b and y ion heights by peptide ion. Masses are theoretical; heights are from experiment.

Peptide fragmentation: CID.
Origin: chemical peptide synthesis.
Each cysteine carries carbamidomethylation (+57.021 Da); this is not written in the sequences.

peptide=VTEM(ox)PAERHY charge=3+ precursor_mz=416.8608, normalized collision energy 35
	182.081/2 "y1"
	201.123/11 "b2"
	386.690/4 "y6++"
	460.208/8 "y7++"
	524.729/100 "y8++"
	534.251/7 "b9++"
	575.253/63 "y9++"
	604.284/1 "y4"
	772.374/2 "y6"

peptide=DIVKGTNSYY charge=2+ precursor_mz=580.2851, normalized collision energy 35
	182.081/54 "y1"
	229.118/20 "b2"
	328.187/17 "b3"
	345.145/21 "y2"
	364.701/3 "b7++"
	408.217/13 "b8++"
	416.695/10 "y7++"
	432.177/11 "y3"
	456.282/6 "b4"
	466.230/20 "y8++"
	489.748/52 "b9++"
	513.303/4 "b5"
	522.772/4 "y9++"
	546.219/7 "y4"
	614.351/13 "b6"
	647.267/1 "y5"
	704.289/14 "y6"
	728.394/17 "b7"
	815.426/37 "b8"
	832.384/27 "y7"
	931.452/46 "y8"
	978.489/100 "b9"

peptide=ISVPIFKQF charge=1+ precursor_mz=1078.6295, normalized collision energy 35
	422.240/7 "y3"
	510.329/1 "b5"
	569.308/14 "y4"
	657.397/5 "b6"
	779.445/100 "y6"
	785.492/14 "b7"
	878.513/18 "y7"
	913.551/69 "b8"
	965.545/1 "y8"

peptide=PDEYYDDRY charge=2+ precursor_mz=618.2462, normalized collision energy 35
	213.087/20 "b2"
	338.182/23 "y2"
	342.130/34 "b3"
	366.153/1 "y5++"
	447.685/1 "y6++"
	453.209/67 "y3"
	505.193/33 "b4"
	512.206/3 "y7++"
	527.709/27 "b8++"
	568.236/49 "y4"
	569.720/19 "y8++"
	668.256/12 "b5"
	731.299/100 "y5"
	783.283/42 "b6"
	894.363/61 "y6"
	898.310/9 "b7"
	1023.405/53 "y7"
	1054.411/2 "b8"
	1138.432/31 "y8"

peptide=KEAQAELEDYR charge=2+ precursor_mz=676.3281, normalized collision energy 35
	258.145/2 "b2"
	329.182/2 "b3"
	338.182/96 "y2"
	453.209/5 "y3"
	528.278/3 "b5"
	582.252/5 "y4"
	612.281/1 "y10++"
	657.320/4 "b6"
	695.336/11 "y5"
	770.404/4 "b7"
	824.378/12 "y6"
	895.416/20 "y7"
	899.447/5 "b8"
	1014.474/100 "b9"
	1023.474/7 "y8"
	1094.511/23 "y9"
	1177.537/2 "b10"
	1223.554/17 "y10"

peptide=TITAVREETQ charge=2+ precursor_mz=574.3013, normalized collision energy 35
	215.139/19 "b2"
	248.124/16 "y2"
	316.187/7 "b3"
	377.167/2 "y3"
	386.222/3 "b7++"
	387.224/4 "b4"
	450.743/2 "b8++"
	467.235/54 "y8++"
	486.292/10 "b5"
	501.267/10 "b9++"
	506.209/7 "y4"
	523.777/2 "y9++"
	642.393/12 "b6"
	662.310/28 "y5"
	761.379/21 "y6"
	771.436/5 "b7"
	832.416/22 "y7"
	900.479/38 "b8"
	933.464/100 "y8"
	1001.526/40 "b9"

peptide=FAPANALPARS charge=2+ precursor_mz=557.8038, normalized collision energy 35
	219.113/2 "b2"
	316.166/1 "b3"
	387.203/2 "b4"
	430.241/27 "y4"
	448.751/100 "y9++"
	484.270/5 "y10++"
	501.246/3 "b5"
	505.283/13 "b10++"
	543.325/9 "y5"
	572.283/2 "b6"
	614.362/4 "y6"
	685.367/11 "b7"
	728.405/7 "y7"
	799.442/2 "y8"
	896.495/9 "y9"

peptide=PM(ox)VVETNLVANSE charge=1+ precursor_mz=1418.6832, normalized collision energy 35
	443.232/19 "b4"
	572.275/26 "b5"
	673.323/13 "b6"
	746.368/4 "y7"
	787.365/24 "b7"
	847.416/8 "y8"
	900.450/79 "b8"
	976.458/11 "y9"
	999.518/86 "b9"
	1070.555/62 "b10"
	1075.527/10 "y10"
	1174.595/7 "y11"
	1184.598/100 "b11"
	1271.630/67 "b12"
	1321.630/8 "y12"

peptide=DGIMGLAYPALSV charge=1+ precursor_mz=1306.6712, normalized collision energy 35
	417.180/3 "b4"
	486.292/42 "y5"
	587.286/3 "b6"
	649.356/37 "y6"
	658.323/18 "b7"
	720.393/16 "y7"
	821.386/100 "b8"
	890.498/11 "y9"
	918.439/3 "b9"
	989.476/13 "b10"
	1021.539/5 "y10"
	1102.560/39 "b11"
	1189.592/13 "b12"
	1191.644/11 "y12"

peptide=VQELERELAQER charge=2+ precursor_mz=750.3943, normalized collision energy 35
	228.134/8 "b2"
	304.162/6 "y2"
	357.177/15 "b3"
	432.220/12 "y3"
	442.727/8 "b7++"
	451.246/70 "y7++"
	470.261/7 "b4"
	499.269/2 "b8++"
	503.257/32 "y4"
	515.767/3 "y8++"
	534.788/1 "b9++"
	572.309/100 "y9++"
	598.817/6 "b10++"
	599.304/10 "b5"
	616.341/68 "y5"
	636.831/19 "y10++"
	663.338/2 "b11++"
	700.860/7 "y11++"
	745.384/9 "y6"
	755.405/8 "b6"
	884.447/62 "b7"
	901.485/7 "y7"
	997.531/36 "b8"
	1030.528/1 "y8"
	1068.568/39 "b9"
	1196.627/30 "b10"
	1272.654/2 "y10"
	1325.670/75 "b11"

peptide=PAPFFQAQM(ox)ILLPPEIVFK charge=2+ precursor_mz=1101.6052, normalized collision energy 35
	506.334/2 "y4"
	560.287/1 "b5"
	688.345/2 "b6"
	732.429/2 "y6"
	759.382/2 "b7"
	829.482/100 "y7"
	887.441/2 "b8"
	942.566/12 "y8"
	1034.476/2 "b9"
	1055.650/7 "y9"
	1147.560/6 "b10"
	1168.734/4 "y10"
	1260.645/13 "b11"
	1315.769/3 "y11"
	1373.729/58 "b12"
	1443.828/3 "y12"
	1514.865/4 "y13"
	1642.924/2 "y14"

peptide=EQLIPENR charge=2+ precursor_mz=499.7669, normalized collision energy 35
	258.108/2 "b2"
	289.162/1 "y2"
	371.193/3 "b3"
	484.277/10 "b4"
	515.257/100 "y4"
	628.341/5 "y5"
	741.425/5 "y6"